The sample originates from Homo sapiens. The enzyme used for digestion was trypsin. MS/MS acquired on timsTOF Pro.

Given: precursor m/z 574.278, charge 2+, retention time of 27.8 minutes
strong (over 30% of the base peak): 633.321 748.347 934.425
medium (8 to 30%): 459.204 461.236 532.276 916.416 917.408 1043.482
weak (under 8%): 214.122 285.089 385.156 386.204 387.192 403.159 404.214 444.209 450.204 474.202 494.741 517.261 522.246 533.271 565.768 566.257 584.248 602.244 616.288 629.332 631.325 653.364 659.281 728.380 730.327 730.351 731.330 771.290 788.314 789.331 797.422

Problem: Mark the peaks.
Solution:
- 404.214: y3 +QEK
- 461.236: y4 +G
- 532.276: y5 +A
- 633.321: y6 +T
- 748.347: y7 +D
- 934.425: y8 +W
- 214.122: b2 +NV
- 386.204: y3-H2O
- 387.192: y3-NH3
- 444.209: y4-NH3
- 616.288: y6-NH3
- 730.327: y7-H2O
- 731.330: y7-NH3
- 916.416: y8-H2O
- 917.408: y8-NH3
- 459.204: y8-NH3^2+
- 565.768: precursor-NH3^2+
- 403.159: int. WDT
- 474.202: int. WDTA

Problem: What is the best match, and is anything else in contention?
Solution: NVWDTAGQEK
Match confidence: confident
Also possible: none

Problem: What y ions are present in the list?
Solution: y3, y4, y5, y6, y7 and y8.

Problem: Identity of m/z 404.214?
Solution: The ion observed at m/z 404.214 is y3. It represents the last 3 residues (QEK), charge 1+.

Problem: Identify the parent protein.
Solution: GTP-binding nuclear protein Ran (RAN, P62826), residues 62 to 71.

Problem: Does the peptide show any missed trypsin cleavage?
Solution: None present.